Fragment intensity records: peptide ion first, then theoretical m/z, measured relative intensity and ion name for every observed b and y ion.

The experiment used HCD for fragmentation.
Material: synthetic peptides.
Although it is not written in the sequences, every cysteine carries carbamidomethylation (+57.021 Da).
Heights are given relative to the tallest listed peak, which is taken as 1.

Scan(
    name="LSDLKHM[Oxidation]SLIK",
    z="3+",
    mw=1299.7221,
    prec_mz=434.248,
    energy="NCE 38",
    msms=[(147.113, 1.00, "y1"), (201.123, 0.44, "b2"), (260.197, 0.39, "y2"), (316.150, 0.10, "b3"), (372.707, 0.11, "y6++"), (373.281, 0.05, "y3"), (421.215, 0.21, "b7++"), (436.755, 0.08, "y7++"), (460.313, 0.25, "y4"), (464.731, 0.06, "b8++"), (493.297, 0.08, "y8++"), (594.326, 0.06, "y10++"), (607.348, 0.21, "y5"), (694.388, 0.02, "b6"), (744.407, 0.41, "y6"), (841.424, 0.02, "b7"), (872.502, 0.08, "y7"), (928.456, 0.10, "b8")]
)

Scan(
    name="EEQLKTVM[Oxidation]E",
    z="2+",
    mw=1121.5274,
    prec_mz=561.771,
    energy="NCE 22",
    msms=[(148.060, 0.49, "y1"), (259.092, 0.20, "b2"), (295.096, 1.00, "y2"), (387.151, 0.18, "b3"), (432.728, 0.32, "y7++"), (488.244, 0.35, "b8++"), (495.212, 0.22, "y4"), (500.235, 0.16, "b4"), (623.307, 0.89, "y5"), (736.391, 0.49, "y6"), (828.446, 0.23, "b7"), (864.450, 0.40, "y7"), (975.482, 0.12, "b8")]
)

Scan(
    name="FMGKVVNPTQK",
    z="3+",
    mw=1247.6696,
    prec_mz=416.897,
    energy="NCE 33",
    msms=[(147.113, 0.55, "y1"), (237.140, 0.14, "y4++"), (275.171, 0.24, "y2"), (279.116, 0.06, "b2"), (376.219, 0.24, "y3"), (457.277, 0.10, "y8++"), (464.233, 0.06, "b4"), (473.272, 1.00, "y4"), (485.788, 0.16, "y9++"), (551.308, 0.14, "y10++"), (563.301, 0.14, "b5"), (587.315, 0.47, "y5"), (662.369, 0.08, "b6"), (686.383, 0.56, "y6"), (776.412, 0.04, "b7"), (785.452, 0.50, "y7"), (970.568, 0.07, "y9")]
)

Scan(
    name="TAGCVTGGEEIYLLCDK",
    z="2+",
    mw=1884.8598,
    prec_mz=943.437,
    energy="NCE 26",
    msms=[(147.113, 0.04, "y1"), (173.092, 0.07, "b2"), (230.114, 0.05, "b3"), (262.140, 0.09, "y2"), (390.144, 0.27, "b4"), (422.170, 0.39, "y3"), (489.213, 0.19, "b5"), (535.254, 0.38, "y4"), (590.260, 0.09, "b6"), (647.282, 0.04, "b7"), (648.339, 0.26, "y5"), (699.334, 0.03, "y12++"), (704.303, 0.01, "b8"), (748.869, 0.02, "y13++"), (811.402, 0.33, "y6"), (828.884, 0.04, "y14++"), (833.346, 0.03, "b9"), (857.395, 0.07, "y15++"), (892.913, 0.01, "y16++"), (924.486, 0.10, "y7"), (962.388, 0.05, "b10"), (1053.529, 0.15, "y8"), (1075.472, 0.06, "b11"), (1182.571, 0.09, "y9"), (1238.536, 0.05, "b12"), (1239.593, 0.24, "y10"), (1296.614, 0.63, "y11"), (1351.620, 0.05, "b13"), (1397.662, 1.00, "y12"), (1464.704, 0.02, "b14"), (1496.730, 0.25, "y13"), (1656.761, 0.02, "y14"), (1713.782, 0.05, "y15")]
)

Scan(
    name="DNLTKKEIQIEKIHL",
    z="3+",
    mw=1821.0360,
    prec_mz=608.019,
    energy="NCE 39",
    msms=[(132.102, 0.18, "y1"), (230.077, 0.84, "b2"), (269.161, 1.00, "y2"), (343.161, 0.08, "b3"), (382.245, 0.12, "y3"), (444.209, 0.06, "b4"), (471.766, 0.03, "b8++"), (510.340, 0.12, "y4"), (625.877, 0.04, "y10++"), (639.382, 0.15, "y5"), (740.448, 0.04, "y12++"), (752.466, 0.07, "y6"), (829.441, 0.08, "b7"), (880.525, 0.04, "y7")]
)

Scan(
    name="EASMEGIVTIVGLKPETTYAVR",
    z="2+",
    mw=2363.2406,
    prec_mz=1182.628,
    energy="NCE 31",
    msms=[(175.119, 0.15, "y1"), (288.119, 0.08, "b3"), (419.159, 0.05, "b4"), (508.288, 0.02, "y4"), (548.202, 0.08, "b5"), (605.224, 0.15, "b6"), (667.377, 0.05, "y12++"), (710.383, 0.10, "y6"), (718.308, 0.27, "b7"), (774.443, 0.12, "y14++"), (817.376, 0.12, "b8"), (823.977, 0.15, "y15++"), (880.519, 0.05, "y16++"), (909.030, 0.15, "y17++"), (918.424, 0.12, "b9"), (936.479, 1.00, "y8"), (973.552, 0.05, "y18++"), (1031.508, 0.02, "b10"), (1039.072, 0.05, "y19++"), (1064.573, 0.48, "y9"), (1082.588, 0.08, "y20++"), (1130.576, 0.05, "b11"), (1177.658, 0.18, "y10"), (1234.679, 0.95, "y11"), (1333.747, 0.77, "y12"), (1428.777, 0.02, "b14"), (1446.832, 0.27, "y13"), (1547.879, 0.58, "y14"), (1646.948, 0.40, "y15"), (1817.053, 0.10, "y17"), (1946.096, 0.05, "y18")]
)

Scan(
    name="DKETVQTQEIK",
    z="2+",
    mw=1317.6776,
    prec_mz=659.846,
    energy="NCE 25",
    msms=[(147.113, 0.48, "y1"), (244.129, 0.95, "b2"), (260.197, 0.67, "y2"), (373.172, 0.82, "b3"), (389.239, 0.16, "y3"), (465.730, 0.02, "b8++"), (474.219, 0.29, "b4"), (517.298, 0.15, "y4"), (530.251, 0.12, "b9++"), (538.285, 0.01, "y9++"), (573.288, 0.41, "b5"), (586.793, 0.02, "b10++"), (602.333, 1.00, "y10++"), (618.346, 0.45, "y5"), (701.346, 0.16, "b6"), (746.404, 0.71, "y6"), (802.394, 0.05, "b7"), (845.473, 0.40, "y7"), (930.453, 0.06, "b8"), (946.520, 0.84, "y8"), (1059.495, 0.29, "b9"), (1075.563, 0.97, "y9"), (1172.579, 0.19, "b10")]
)

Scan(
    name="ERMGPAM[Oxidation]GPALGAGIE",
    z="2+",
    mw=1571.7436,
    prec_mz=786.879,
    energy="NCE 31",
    msms=[(148.060, 0.47, "y1"), (261.145, 0.39, "y2"), (286.151, 0.14, "b2"), (318.166, 0.18, "y3"), (389.203, 0.16, "y4"), (446.225, 0.12, "y5"), (472.210, 0.15, "b9++"), (474.213, 0.22, "b4"), (507.728, 0.41, "b10++"), (559.309, 0.16, "y6"), (564.270, 0.35, "b11++"), (592.781, 0.50, "b12++"), (628.300, 0.40, "b13++"), (642.303, 0.23, "b6"), (656.810, 0.94, "b14++"), (789.338, 0.34, "b7"), (846.360, 0.25, "b8"), (1014.450, 0.40, "b10"), (1099.545, 0.27, "y12"), (1127.534, 0.64, "b11"), (1184.555, 0.33, "b12"), (1255.592, 0.35, "b13"), (1312.614, 1.00, "b14")]
)

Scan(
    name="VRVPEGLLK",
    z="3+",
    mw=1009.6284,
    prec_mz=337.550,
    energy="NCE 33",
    msms=[(147.113, 0.41, "y1"), (178.126, 0.02, "b3++"), (256.177, 0.85, "b2"), (260.197, 0.34, "y2"), (328.703, 0.02, "y6++"), (355.245, 1.00, "b3"), (373.281, 0.04, "y3"), (430.302, 0.22, "y4"), (456.287, 0.02, "y8++"), (559.345, 0.06, "y5"), (581.341, 0.04, "b5"), (638.362, 0.09, "b6"), (656.398, 0.02, "y6")]
)

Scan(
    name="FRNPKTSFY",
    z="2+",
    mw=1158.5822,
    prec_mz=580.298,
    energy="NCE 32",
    msms=[(182.081, 0.35, "y1"), (304.177, 0.24, "b2"), (322.187, 0.12, "b5++"), (329.150, 0.65, "y2"), (372.711, 0.22, "b6++"), (416.227, 0.28, "b7++"), (418.220, 0.57, "b3"), (489.761, 0.37, "b8++"), (506.764, 0.03, "y8++"), (515.273, 0.09, "b4"), (517.229, 0.03, "y4"), (643.367, 1.00, "b5"), (645.324, 0.04, "y5"), (742.377, 0.10, "y6"), (744.415, 0.27, "b6"), (831.447, 0.27, "b7"), (856.420, 0.04, "y7"), (978.516, 0.12, "b8")]
)

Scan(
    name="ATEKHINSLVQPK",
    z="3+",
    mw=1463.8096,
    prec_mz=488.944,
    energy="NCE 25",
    msms=[(147.113, 0.03, "y1"), (173.092, 0.23, "b2"), (244.166, 0.37, "y2"), (284.148, 0.04, "b5++"), (292.692, 0.01, "y5++"), (340.690, 0.09, "b6++"), (372.224, 0.08, "y3"), (393.229, 0.07, "y7++"), (397.711, 0.39, "b7++"), (430.230, 0.04, "b4"), (441.227, 0.17, "b8++"), (449.771, 0.07, "y8++"), (471.293, 0.35, "y4"), (497.769, 0.15, "b9++"), (518.301, 0.21, "y9++"), (547.304, 0.13, "b10++"), (567.289, 0.25, "b5"), (582.348, 0.33, "y10++"), (584.377, 0.16, "y5"), (611.333, 0.16, "b11++"), (646.870, 1.00, "y11++"), (671.409, 0.49, "y6"), (680.373, 0.11, "b6"), (697.394, 0.48, "y12++"), (785.452, 0.39, "y7"), (794.416, 0.03, "b7"), (898.536, 0.05, "y8"), (1035.595, 0.04, "y9"), (1093.600, 0.03, "b10")]
)